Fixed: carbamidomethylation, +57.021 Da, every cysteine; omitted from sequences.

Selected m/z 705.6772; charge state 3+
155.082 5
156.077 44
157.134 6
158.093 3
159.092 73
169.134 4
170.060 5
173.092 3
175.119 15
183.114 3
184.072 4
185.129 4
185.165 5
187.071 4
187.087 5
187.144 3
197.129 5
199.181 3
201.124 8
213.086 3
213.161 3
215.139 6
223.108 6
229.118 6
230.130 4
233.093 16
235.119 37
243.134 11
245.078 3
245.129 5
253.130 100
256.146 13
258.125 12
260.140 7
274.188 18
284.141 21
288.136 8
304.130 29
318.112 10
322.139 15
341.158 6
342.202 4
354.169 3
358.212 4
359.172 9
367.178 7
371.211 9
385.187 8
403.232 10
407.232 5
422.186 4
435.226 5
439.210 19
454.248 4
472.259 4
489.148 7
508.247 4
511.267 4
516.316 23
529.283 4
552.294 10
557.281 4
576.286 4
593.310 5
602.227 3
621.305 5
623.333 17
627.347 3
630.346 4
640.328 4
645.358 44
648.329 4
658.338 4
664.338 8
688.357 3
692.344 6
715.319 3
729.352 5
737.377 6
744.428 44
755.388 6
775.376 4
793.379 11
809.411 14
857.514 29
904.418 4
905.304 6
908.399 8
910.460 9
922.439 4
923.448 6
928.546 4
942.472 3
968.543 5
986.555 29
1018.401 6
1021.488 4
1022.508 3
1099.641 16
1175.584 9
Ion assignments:
  156.077 y1 +H
  253.130 y2 +P
  439.210 y3 +W
  552.294 y4 +L
  623.333 y5 +A
  809.411 y6 +W
  910.460 y7 +T
  322.139 b3 +YSA
  435.226 b4 +L
  621.305 b5 +W
  692.344 b6 +A
  922.439 b8 +TE
  235.119 y2-H2O
  1175.584 y9-H2O
  233.093 b2-H2O
  304.130 b3-H2O
  775.376 b7-H2O
  904.418 b8-H2O
  223.108 a2
  407.232 a4
  593.310 a5
  359.172 int. WAT
  367.178 int. PWT-H2O
  371.211 int. ALW
  385.187 int. PWT
  472.259 int. LWAT
  755.388 int. PWTWAL
  159.092 Imm-W
Possible peptides:
1) YSALWATEPWTWALWPH - firm, 99%
Mods: none | Theoretical neutral mass: 2114.0050 Da | Precursor mass error: +2.2 ppm | Bond coverage: 12 of 16 | Measured neutral mass: 2114.010 Da | Termini: one end was not made by the enzyme

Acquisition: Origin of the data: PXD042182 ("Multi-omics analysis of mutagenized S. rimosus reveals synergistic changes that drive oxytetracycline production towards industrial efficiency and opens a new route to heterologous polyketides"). Taxon: Streptomyces rimosus subsp. rimosus. Experimental condition: material: cells. The sample was digested using trypsin. Acquisition was done on Q Exactive HF. Peaks come from MaxQuant's processed lists, in which most multiply charged fragments are given as 1+.